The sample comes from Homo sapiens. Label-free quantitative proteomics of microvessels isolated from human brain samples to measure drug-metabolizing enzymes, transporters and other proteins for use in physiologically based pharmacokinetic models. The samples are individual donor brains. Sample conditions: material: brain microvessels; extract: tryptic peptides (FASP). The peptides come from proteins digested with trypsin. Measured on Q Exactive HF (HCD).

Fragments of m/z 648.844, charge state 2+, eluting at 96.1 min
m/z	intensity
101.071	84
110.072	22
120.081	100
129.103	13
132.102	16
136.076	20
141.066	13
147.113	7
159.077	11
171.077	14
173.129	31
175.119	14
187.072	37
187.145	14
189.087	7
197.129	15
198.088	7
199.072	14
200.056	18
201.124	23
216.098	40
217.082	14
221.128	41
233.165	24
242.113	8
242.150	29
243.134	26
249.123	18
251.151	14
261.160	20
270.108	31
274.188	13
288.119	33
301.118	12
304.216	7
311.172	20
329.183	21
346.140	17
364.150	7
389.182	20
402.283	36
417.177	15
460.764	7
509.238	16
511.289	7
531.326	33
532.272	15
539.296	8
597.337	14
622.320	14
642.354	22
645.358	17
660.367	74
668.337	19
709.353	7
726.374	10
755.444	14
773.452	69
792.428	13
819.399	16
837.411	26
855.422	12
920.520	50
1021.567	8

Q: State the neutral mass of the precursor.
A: Applying (m/z − 1.00728) × 2 yields 1295.673 Da.

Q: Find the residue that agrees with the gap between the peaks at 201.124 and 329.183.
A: Taking the difference yields 128.059, in agreement with glutamine (Q), residue mass 128.059.

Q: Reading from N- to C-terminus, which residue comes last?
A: The residue is leucine or isoleucine (L/I).

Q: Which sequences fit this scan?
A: {"LSQLEEHLSQL": "99%"}

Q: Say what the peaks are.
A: 132.102 = y1; 597.337 = y5; 726.374 = y6; 855.422 = y7; 201.124 = b2; 329.183 = b3; 837.411 = b7; 242.150 = y2-H2O; 243.134 = y2-NH3; 709.353 = y6-NH3; 311.172 = b3-H2O; 819.399 = b7-H2O; 173.129 = a2; 101.071 = Imm-Q; 110.072 = Imm-H

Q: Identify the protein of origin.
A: Nuclear mitotic apparatus protein 1 (NUMA1, Q14980), residues 387 to 397.